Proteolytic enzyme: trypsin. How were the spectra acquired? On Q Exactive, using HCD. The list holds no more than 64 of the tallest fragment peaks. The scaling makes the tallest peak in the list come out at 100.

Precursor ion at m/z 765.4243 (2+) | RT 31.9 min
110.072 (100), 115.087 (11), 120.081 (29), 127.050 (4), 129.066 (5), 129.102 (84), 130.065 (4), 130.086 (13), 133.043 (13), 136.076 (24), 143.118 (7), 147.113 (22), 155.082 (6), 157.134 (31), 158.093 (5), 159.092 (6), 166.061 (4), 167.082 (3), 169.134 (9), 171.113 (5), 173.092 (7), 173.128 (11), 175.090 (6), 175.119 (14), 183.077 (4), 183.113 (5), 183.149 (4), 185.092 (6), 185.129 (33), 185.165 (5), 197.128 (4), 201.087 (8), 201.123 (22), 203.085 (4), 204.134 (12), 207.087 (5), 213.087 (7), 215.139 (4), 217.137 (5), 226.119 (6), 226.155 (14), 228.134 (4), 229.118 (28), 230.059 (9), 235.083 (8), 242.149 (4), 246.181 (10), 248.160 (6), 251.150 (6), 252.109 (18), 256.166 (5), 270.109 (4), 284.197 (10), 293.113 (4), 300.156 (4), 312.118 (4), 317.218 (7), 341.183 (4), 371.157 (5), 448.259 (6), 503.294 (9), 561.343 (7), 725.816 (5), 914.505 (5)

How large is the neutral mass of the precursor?
1528.834 Da, found by subtracting 1.00728 from the m/z and multiplying the difference by 2.

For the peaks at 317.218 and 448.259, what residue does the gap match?
Peak-to-peak difference 131.041; matches methionine (M), residue mass 131.040.

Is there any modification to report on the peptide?
No reportable modification.

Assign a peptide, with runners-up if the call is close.
AIVEGNSNAILMLGK - 0.99

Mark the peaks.
y1-H2O (129.102), y1-NH3 (130.086), y1 (147.113), a2 (157.134), b2 (185.129), y2 (204.134), b3 (284.197), y3 (317.218), y4 (448.259), y5 (561.343)

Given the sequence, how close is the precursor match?
The m/z should be 765.4214 in theory, so the error is +3.7 ppm.

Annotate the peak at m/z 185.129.
m/z 185.129 is b2: the first 2 residues (AI), charge 1+.